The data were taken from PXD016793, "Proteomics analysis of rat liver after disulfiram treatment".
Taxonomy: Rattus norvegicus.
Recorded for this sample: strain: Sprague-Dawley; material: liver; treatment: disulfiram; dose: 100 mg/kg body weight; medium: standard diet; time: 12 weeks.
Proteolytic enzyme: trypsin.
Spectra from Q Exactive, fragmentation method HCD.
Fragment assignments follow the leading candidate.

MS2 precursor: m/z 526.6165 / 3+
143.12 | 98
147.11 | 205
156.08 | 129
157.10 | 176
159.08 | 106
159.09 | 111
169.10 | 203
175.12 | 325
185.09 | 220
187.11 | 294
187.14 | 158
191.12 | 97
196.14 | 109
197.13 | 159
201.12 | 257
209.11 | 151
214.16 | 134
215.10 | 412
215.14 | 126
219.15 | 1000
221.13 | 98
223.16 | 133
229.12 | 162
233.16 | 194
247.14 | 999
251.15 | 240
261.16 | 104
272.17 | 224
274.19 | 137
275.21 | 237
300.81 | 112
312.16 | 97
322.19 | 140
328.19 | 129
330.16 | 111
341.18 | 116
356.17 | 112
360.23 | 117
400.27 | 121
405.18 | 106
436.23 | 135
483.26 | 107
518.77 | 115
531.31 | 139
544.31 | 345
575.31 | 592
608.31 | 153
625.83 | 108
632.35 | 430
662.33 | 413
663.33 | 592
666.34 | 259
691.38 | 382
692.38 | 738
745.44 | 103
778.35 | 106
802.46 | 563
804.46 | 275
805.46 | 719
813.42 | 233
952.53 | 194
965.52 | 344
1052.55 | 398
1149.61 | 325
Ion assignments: 175.12: y1 +R; 272.17: y2 +P; 400.27: y3 +K; 531.31: y4 +M; 632.35: y5 +T; 745.44: y6 +L; 802.46: y7 +G; 965.52: y8 +Y; 483.26: y8²⁺; 1052.55: y9 +S; 1149.61: y10 +P; 575.31: y10²⁺; 625.83: y11²⁺ +T; 215.10: b2 +VD; 328.19: b3 +L; 187.11: a2; 312.16: DLT-H2O internal; 330.16: DLT internal; 405.18: PSYG internal
Proposed peptide: VDLTPSYGLTMKPR
ID confidence: 99%
Monoisotopic mass: 1576.8283 Da | Precursor error: -0.4 ppm | Intensity explained: 31% | Backbone bonds with an ion: 12 of 13 | Protein's organism: Rattus norvegicus | Neutral mass: 1576.828 Da | Order taken from the database: V1-D2